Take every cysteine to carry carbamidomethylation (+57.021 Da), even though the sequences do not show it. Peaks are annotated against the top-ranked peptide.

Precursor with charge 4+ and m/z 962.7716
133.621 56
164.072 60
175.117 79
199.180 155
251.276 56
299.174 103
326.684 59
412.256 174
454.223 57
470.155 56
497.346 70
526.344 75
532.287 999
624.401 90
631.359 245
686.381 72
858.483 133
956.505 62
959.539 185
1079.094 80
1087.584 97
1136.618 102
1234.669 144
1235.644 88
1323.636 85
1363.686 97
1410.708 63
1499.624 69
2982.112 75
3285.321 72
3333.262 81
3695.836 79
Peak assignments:
* 175.117 = y1
* 199.180 = a2
* 299.174 = int. IGQ
* 412.256 = b4
* 532.287 = y4
* 624.401 = b6
* 631.359 = y5
* 858.483 = y7
* 959.539 = y8
* 1087.584 = y9
* 1234.669 = y10
* 1363.686 = y11
Best candidate: LIGQIVSSITASLRFDGALNVDLTEFQTNLVPYPR
Reliability: highly likely
PTMs: none | Monoisotopic mass: 3847.0520 Da | Error: +1.4 ppm | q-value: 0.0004 | Precursor neutral mass: 3847.057 Da | Order not shown by the fragments: L1-Q4, I5-V6, S7-T24, N29-L30, P32-P34

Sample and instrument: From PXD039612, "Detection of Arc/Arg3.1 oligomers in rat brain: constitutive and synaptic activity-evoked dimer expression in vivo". Material from Rattus norvegicus was analysed. Digestion was done with trypsin. Spectra from Orbitrap Exploris 480, fragmentation method HCD.